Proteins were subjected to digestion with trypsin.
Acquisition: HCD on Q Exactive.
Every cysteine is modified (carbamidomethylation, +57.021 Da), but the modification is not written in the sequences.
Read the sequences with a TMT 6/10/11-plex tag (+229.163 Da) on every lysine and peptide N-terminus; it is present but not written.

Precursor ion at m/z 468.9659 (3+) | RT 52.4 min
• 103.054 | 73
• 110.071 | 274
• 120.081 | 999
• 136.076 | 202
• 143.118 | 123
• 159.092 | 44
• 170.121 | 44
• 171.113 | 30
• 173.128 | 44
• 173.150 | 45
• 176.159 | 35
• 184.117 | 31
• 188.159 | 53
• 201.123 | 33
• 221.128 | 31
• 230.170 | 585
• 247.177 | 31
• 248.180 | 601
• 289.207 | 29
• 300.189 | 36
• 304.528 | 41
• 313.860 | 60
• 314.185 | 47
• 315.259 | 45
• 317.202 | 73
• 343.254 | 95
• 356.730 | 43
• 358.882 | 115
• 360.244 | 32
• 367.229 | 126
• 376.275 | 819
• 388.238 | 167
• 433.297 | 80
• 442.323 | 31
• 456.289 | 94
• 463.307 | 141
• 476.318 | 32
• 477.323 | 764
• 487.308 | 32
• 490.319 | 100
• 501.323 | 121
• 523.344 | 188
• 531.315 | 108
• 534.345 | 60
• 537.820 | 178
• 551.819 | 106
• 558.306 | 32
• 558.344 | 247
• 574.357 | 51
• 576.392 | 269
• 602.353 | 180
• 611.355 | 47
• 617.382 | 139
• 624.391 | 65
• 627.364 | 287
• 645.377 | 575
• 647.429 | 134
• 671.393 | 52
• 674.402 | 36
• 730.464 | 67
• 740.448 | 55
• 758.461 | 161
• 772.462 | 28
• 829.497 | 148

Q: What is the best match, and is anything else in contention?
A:
* SALGSLAVTK 99%

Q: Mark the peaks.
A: 376.28 y1; 477.32 y2; 576.39 y3; 647.43 y4; 317.20 b1; 388.24 b2; 501.32 b3; 558.34 b4; 645.38 b5; 758.46 b6; 829.50 b7; 627.36 b5-H2O; 740.45 b6-H2O; 289.21 a1; 360.24 a2; 617.38 a5; 730.46 a6; 143.12 internal LG-CO; 171.11 internal LG; 173.13 internal SL-CO; 201.12 internal SL; 230.17 tag ion

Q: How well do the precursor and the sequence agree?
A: The calculated m/z is 468.9657, so the error is +0.4 ppm.

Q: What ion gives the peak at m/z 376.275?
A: The ion observed at m/z 376.275 is y1. It represents the last residue (K), charge 1+.